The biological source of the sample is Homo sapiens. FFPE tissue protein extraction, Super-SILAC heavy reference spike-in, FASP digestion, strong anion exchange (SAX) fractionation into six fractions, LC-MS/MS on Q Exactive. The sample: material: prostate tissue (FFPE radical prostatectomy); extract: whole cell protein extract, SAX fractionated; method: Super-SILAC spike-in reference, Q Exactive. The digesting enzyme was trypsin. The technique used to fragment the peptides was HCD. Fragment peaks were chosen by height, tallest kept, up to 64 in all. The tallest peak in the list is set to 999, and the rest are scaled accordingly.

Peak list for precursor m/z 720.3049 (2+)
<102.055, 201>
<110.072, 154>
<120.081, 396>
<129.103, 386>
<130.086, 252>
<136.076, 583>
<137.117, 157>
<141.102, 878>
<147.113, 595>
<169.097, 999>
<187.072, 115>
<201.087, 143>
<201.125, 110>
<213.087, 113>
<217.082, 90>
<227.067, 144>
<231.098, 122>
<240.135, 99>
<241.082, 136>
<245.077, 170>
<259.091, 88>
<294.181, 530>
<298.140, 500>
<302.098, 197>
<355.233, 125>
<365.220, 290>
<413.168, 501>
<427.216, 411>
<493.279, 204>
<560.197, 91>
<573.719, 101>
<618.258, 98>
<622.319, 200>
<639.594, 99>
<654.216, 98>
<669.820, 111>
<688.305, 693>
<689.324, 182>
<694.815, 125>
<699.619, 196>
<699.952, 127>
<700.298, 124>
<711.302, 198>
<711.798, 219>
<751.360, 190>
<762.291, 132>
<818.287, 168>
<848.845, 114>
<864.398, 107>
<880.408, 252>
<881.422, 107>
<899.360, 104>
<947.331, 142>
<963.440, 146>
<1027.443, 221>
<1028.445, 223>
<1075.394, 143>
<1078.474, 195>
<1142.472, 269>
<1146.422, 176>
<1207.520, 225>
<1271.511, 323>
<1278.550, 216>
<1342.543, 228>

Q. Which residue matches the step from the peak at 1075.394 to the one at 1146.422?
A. Subtraction gives 71.028, which matches the residue mass of alanine (A) (71.037).

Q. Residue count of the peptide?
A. The peptide has 12 residues.

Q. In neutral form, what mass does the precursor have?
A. 1438.595 Da, i.e. (m/z − 1.00728) × 2.

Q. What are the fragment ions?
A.
147.113 → y1 +K
294.181 → y2 +F
365.220 → y3 +A
493.279 → y4 +Q
622.319 → y5 +E
751.360 → y6 +E
880.408 → y7 +E
1027.443 → y8 +M[Oxidation]
1142.472 → y9 +D
1271.511 → y10 +E
1342.543 → y11 +A
169.097 → b2 +PA
298.140 → b3 +E
413.168 → b4 +D
560.197 → b5 +M[Oxidation]
818.287 → b7 +EE
947.331 → b8 +E
1075.394 → b9 +Q
1146.422 → b10 +A
129.103 → y1-H2O
130.086 → y1-NH3
963.440 → y8-CH4SO
1078.474 → y9-CH4SO
1207.520 → y10-CH4SO
1278.550 → y11-CH4SO
141.102 → a2
688.305 → precursor-CH4SO(2+)
711.302 → precursor-H2O(2+)
711.798 → precursor-NH3(2+)
201.087 → internal AE
217.082 → internal ED-CO
227.067 → internal ED-H2O
231.098 → internal EE-CO
241.082 → internal EE-H2O
245.077 → internal ED
259.091 → internal EE
102.055 → imm. E
120.081 → imm. F
1028.445 → y8 iso1

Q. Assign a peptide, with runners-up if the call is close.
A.
1) PAEDM[Oxidation]EEEQAFK: almost certain, 99%

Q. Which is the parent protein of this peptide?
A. Heterogeneous nuclear ribonucleoprotein K (HNRNPK, P61978), residues 23 to 34.

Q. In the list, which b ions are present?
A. b2, b3, b4, b5, b7, b8, b9 and b10.